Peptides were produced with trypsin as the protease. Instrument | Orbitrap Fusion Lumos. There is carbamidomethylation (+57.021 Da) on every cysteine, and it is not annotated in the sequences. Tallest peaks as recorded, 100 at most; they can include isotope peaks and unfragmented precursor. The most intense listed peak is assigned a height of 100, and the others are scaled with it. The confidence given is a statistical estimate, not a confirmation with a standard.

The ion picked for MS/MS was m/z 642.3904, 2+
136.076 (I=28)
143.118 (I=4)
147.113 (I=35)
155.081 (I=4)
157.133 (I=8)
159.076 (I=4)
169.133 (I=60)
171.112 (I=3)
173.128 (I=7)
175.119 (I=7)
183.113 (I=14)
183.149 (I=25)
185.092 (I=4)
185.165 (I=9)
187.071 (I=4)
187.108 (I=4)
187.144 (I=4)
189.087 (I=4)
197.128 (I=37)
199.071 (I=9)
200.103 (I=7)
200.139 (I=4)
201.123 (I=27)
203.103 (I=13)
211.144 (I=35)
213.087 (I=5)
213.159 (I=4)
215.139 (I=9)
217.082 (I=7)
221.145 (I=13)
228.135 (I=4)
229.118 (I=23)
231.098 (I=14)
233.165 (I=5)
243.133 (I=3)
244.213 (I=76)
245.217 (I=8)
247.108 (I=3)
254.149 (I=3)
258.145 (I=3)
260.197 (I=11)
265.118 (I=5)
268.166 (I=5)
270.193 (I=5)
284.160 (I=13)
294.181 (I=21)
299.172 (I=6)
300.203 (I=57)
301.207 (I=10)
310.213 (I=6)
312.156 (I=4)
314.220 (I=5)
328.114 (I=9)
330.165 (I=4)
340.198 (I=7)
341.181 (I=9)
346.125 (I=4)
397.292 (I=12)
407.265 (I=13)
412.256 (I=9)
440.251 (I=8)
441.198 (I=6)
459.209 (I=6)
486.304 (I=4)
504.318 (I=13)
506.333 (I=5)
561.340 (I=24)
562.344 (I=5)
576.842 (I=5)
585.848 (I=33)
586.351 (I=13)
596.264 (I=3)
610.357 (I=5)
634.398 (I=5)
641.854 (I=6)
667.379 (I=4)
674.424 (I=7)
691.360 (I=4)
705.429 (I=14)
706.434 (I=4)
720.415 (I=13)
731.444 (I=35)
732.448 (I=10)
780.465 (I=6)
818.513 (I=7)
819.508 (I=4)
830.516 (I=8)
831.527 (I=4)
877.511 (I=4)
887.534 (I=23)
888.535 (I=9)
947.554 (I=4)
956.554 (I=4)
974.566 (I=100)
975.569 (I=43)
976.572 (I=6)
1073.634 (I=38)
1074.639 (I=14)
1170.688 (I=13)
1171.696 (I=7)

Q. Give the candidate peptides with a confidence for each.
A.
1. IPVSGVGLGPIFK (99%)

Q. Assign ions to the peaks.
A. 147.113 -> y1 +K | 294.181 -> y2 +F | 407.265 -> y3 +I | 504.318 -> y4 +P | 561.340 -> y5 +G | 674.424 -> y6 +L | 731.444 -> y7 +G | 830.516 -> y8 +V | 887.534 -> y9 +G | 974.566 -> y10 +S | 1073.634 -> y11 +V | 1170.688 -> y12 +P | 585.848 -> y12²⁺ | 211.144 -> b2 +IP | 310.213 -> b3 +V | 610.357 -> b7 | 780.465 -> b9 +LG | 877.511 -> b10 +P | 486.304 -> y4-H2O | 956.554 -> y10-H2O | 576.842 -> y12-H2O²⁺ | 705.429 -> b8-H2O | 183.149 -> a2 | 228.135 -> internal GLG | 268.166 -> internal LGP | 284.160 -> internal PVS | 341.181 -> internal PVSG | 440.251 -> internal PVSGV | 562.344 -> y5+i | 586.351 -> y12²⁺+i | 706.434 -> b8-H2O+i | 732.448 -> y7+i | 888.535 -> y9+i | 975.569 -> y10+i | 976.572 -> y10+2i | 1074.639 -> y11+i | 1171.696 -> y12+i

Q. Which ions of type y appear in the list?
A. y1, y2, y3, y4, y5, y6, y7, y8, y9, y10, y11 and y12.

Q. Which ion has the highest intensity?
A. The peak at m/z 974.566 is y10: the last 10 residues (SGVGLGPIFK), charge 1+.

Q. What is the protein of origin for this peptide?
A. Eukaryotic translation initiation factor 5B (EHI_127340, C4LX06), residues 671 to 683.